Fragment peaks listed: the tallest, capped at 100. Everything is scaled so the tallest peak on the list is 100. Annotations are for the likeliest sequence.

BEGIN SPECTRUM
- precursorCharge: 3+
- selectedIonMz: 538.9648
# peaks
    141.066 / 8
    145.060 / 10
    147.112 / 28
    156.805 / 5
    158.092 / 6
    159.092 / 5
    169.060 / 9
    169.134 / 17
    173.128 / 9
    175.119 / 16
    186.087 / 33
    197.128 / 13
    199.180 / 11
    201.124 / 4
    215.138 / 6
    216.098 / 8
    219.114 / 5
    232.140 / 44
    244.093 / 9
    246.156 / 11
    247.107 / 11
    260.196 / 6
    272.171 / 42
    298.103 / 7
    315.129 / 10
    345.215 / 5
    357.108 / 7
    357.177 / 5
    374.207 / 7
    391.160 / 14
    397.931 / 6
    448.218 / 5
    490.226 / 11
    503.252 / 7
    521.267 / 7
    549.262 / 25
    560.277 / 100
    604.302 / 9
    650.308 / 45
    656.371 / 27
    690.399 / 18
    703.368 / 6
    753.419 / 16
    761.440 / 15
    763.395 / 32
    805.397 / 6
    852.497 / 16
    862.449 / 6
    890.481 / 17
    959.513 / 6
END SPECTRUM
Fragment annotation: 175.119 y1 +R, 232.140 y2 +G, 448.218 y4 +TD, 549.262 y5 +T, 650.308 y6 +T, 763.395 y7 +L, 862.449 y8 +V, 959.513 y9 +P, 201.124 b2 +TV, 656.371 b6, 753.419 b7 +P, 852.497 b8 +V, 158.092 y1-NH3, 216.098 y4-NH3++, 173.128 a2
First choice: TVNK[Carbamidomethyl]GVPVLTTTDGR
Certainty: low
Alternative assignments: [Carbamidomethyl]-TVNKGVPVLTTTDGR, very low
The peaks do not settle the modification site.

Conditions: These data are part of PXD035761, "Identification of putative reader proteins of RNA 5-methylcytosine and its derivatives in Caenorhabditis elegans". Taxon: Caenorhabditis elegans. Whole-worm lysate pulldown with biotinylated modified RNA baits; TCEP reduction, iodoacetamide alkylation, Lys-C/trypsin digestion, C18 desalting; nano RP-LC (50 cm EASY-Spray C18, 4 h gradient) on Q Exactive, DDA top-15 HCD; MaxQuant, iBAQ. The sample: material: whole worm lysate, RNA bait pulldown; time: gravid adult; medium: NGM plates with E. coli HB101. Digested with trypsin. Spectra from Q Exactive. Where isotope peaks gave a fragment's charge, it was converted to its singly charged m/z.